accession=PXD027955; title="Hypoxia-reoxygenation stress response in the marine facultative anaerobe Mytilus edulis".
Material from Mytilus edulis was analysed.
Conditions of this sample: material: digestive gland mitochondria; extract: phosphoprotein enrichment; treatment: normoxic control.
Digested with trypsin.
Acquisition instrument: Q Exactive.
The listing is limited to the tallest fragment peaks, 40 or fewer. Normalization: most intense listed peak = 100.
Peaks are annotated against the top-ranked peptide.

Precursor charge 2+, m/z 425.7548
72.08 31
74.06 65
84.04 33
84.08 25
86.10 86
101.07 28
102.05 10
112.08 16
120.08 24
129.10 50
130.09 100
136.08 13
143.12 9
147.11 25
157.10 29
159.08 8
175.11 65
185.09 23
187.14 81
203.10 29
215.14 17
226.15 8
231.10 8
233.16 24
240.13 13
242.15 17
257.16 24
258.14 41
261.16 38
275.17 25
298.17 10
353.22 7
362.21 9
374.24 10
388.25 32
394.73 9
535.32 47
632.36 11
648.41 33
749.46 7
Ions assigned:
y1 +K	147.11
y2 +Q	275.17
y3 +L	388.25
y4 +F	535.32
y5 +L	648.41
y6 +T	749.46
b2 +TT	203.10
y1-H2O	129.10
y1-NH3	130.09
y2-H2O	257.16
y2-NH3	258.14
b2-H2O	185.09
b3-H2O	298.17
a1	74.06
a2	175.11
int TL-CO	187.14
int TL	215.14
int LF-CO	233.16
int LQ	242.15
int LF	261.16
int TLF	362.21
int LFL	374.24
imm(Q-NH3)	84.04
imm(K-NH3)	84.08
imm(L/I)	86.10
imm(Q)	101.07
imm(F)	120.08
Leading candidate: TTLFLQK
Confidence in the match: almost certain
Modified residues: none
Chemical formula: C40H67N9O11
Calculated mass: 849.4960 Da
Bond coverage: 6 of 6
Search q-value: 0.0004
Protein's organism: Mytilus edulis
Observed mass: 849.495 Da
Order taken from the database: none